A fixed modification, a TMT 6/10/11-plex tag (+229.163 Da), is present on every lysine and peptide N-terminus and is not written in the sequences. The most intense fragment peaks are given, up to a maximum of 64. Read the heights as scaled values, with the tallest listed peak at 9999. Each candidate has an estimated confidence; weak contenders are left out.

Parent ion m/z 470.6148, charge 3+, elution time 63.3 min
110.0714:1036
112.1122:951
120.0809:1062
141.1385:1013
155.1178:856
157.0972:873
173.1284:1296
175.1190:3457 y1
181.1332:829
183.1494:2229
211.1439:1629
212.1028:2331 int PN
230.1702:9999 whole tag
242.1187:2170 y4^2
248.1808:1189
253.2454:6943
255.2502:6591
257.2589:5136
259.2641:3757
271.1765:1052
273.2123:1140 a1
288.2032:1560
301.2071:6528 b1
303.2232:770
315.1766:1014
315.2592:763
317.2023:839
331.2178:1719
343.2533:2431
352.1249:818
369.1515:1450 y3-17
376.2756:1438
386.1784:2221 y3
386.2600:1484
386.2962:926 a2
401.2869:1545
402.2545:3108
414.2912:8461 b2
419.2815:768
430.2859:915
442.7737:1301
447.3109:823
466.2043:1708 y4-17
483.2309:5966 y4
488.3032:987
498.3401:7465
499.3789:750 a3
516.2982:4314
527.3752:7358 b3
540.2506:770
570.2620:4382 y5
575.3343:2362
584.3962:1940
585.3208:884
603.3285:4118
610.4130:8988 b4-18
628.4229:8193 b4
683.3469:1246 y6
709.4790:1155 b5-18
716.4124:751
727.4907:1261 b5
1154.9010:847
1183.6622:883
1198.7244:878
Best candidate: AILTVLSPND(-h2o)R (0.90)
Molecular formula: C60[13C]4H109N16[15N]O18; Calculated monoisotopic mass: 1408.8241 Da; Matched intensity: 49%; Bonds covered: 9 of 10; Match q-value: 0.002; Neutral mass: 1408.823 Da; Order taken from the database: N9-D10

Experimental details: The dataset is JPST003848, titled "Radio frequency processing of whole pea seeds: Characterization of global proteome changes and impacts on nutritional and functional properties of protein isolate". The sample was taken from Lathyrus oleraceus subsp. oleraceus. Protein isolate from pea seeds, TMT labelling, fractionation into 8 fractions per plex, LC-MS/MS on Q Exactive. Recorded for this sample: material: seed protein isolate. The digesting enzyme was trypsin. MS used: Q Exactive.